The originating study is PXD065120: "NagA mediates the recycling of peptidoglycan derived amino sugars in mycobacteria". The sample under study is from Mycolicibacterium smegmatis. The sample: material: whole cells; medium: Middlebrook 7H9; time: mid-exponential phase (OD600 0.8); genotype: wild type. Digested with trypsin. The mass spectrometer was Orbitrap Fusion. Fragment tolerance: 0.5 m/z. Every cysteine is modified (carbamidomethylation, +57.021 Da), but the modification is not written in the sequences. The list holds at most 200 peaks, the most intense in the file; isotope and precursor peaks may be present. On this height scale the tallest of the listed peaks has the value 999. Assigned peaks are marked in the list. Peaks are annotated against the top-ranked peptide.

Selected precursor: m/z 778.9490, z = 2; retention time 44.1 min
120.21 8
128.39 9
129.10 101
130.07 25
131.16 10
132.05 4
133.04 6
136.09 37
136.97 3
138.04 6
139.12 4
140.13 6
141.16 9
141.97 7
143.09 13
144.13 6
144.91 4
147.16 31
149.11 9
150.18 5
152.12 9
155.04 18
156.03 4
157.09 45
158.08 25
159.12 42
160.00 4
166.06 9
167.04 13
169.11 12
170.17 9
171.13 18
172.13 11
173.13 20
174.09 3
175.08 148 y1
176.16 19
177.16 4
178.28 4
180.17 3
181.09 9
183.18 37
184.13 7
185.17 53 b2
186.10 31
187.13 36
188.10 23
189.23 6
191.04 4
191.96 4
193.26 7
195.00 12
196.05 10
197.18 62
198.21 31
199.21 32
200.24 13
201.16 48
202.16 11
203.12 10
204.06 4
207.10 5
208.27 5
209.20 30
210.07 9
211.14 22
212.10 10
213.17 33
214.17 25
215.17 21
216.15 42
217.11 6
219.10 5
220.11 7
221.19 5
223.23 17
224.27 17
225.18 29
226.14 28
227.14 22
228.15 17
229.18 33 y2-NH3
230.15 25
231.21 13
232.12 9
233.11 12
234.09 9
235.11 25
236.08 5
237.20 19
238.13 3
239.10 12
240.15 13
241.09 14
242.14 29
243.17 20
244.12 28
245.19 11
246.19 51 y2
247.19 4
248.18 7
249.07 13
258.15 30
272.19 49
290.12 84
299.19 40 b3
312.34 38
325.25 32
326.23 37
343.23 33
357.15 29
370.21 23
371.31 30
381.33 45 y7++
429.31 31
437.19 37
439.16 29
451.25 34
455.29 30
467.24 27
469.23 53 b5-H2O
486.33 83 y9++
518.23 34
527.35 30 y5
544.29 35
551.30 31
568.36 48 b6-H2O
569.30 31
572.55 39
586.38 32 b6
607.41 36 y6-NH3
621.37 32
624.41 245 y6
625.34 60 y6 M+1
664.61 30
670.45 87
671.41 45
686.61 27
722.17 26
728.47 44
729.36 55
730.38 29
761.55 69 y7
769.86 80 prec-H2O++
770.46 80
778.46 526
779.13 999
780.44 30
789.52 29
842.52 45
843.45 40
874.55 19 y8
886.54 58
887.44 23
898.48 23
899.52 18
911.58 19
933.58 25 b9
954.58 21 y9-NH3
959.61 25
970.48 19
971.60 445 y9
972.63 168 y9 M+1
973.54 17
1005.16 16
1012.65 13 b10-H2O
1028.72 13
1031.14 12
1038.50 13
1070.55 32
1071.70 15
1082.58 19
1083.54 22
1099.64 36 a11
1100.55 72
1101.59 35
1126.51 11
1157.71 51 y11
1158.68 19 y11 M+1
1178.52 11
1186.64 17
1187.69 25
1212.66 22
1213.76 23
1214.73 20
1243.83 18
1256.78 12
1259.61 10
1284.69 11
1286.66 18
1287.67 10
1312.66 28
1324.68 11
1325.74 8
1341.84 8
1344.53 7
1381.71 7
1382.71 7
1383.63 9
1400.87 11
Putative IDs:
* LANTSVPIHPPLAAR: 0.99
Formula: C70H117N21O19; Precursor error: -0.0 ppm; Matched intensity: 27%; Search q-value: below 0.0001; Protein: Nitroreductase family protein (MSMEG_6258, A0R5N9); Protein positions: 9-23; Species: Mycolicibacterium smegmatis; Measured neutral mass: 1555.883 Da